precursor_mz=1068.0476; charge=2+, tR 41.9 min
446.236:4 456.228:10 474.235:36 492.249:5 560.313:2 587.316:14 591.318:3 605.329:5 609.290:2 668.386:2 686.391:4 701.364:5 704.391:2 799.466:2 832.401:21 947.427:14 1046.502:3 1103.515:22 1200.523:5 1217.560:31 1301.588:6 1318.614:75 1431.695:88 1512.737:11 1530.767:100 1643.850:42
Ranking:
#1 SFGSLIVLTNGVDMNLPSDR [0.99]
Elemental formula: C92H151N25O31S | Calculated mass: 2134.0729 Da | Error: +3.6 ppm | Share of listed intensity explained: 98% | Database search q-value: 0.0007 | Measured neutral mass: 2134.081 Da
Fragment assignments:
y4-H2O	456.228
y4	474.235
b5	492.249
y5	587.316
b6	605.329
y11++	609.290
b7-H2O	686.391
y6	701.364
b7	704.391
b8-H2O	799.466
y7	832.401
y8	947.427
y9	1046.502
y10	1103.515
y11-NH3	1200.523
y11	1217.560
y12-NH3	1301.588
y12	1318.614
y13	1431.695
y14-H2O	1512.737
y14	1530.767
y15	1643.850

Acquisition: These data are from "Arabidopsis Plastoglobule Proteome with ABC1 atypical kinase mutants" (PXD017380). Species of origin: Arabidopsis thaliana. The sample: strain: Col-0; time: 2.5 weeks growth; medium: soil, 16 hour photoperiod. Proteins were proteolysed with trypsin. Analysis was carried out on Q Exactive.